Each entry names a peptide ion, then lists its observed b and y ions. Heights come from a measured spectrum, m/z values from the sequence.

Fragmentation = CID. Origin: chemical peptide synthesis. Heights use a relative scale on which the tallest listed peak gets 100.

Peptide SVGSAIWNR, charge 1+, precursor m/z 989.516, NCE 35
289.1619:7 "y2"
331.1612:9 "b4"
402.1983:28 "b5"
475.2412:55 "y3"
515.2824:100 "b6"
588.3253:50 "y4"
659.3624:55 "y5"
701.3617:52 "b7"
746.3944:50 "y6"
803.4158:72 "y7"
815.4046:38 "b8"
902.4843:22 "y8"

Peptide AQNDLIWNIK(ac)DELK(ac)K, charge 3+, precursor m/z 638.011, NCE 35
200.1030:3 "b2"
314.1459:3 "b3"
317.2183:4 "y2"
337.6896:2 "y5++"
422.7424:6 "y6++"
429.1729:2 "b4"
430.3024:4 "y3"
479.2844:18 "y7++"
536.3058:23 "y8++"
542.2569:12 "b5"
559.3450:8 "y4"
619.8300:63 "b10++"
629.3455:100 "y9++"
655.3409:29 "b6"
674.3719:22 "y5"
677.3435:3 "b11++"
685.8876:13 "y10++"
742.4296:5 "y11++"
798.4069:6 "b13++"
799.9431:7 "y12++"
841.4203:11 "b7"
844.4775:25 "y6"
856.9645:7 "y13++"
883.4596:14 "b14++"
955.4632:16 "b8"
957.5615:5 "y7"
1068.5472:5 "b9"
1071.6045:3 "y8"
1238.6528:1 "b10"
1353.6797:2 "b11"

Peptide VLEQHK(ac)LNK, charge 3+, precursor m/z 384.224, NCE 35
213.1598:18 "b2"
304.1635:1 "b5++"
341.2057:2 "y5++"
342.2024:2 "b3"
374.2398:3 "y3"
405.2350:5 "y6++"
470.2609:100 "b4"
526.2984:56 "y8++"
544.3453:2 "y4"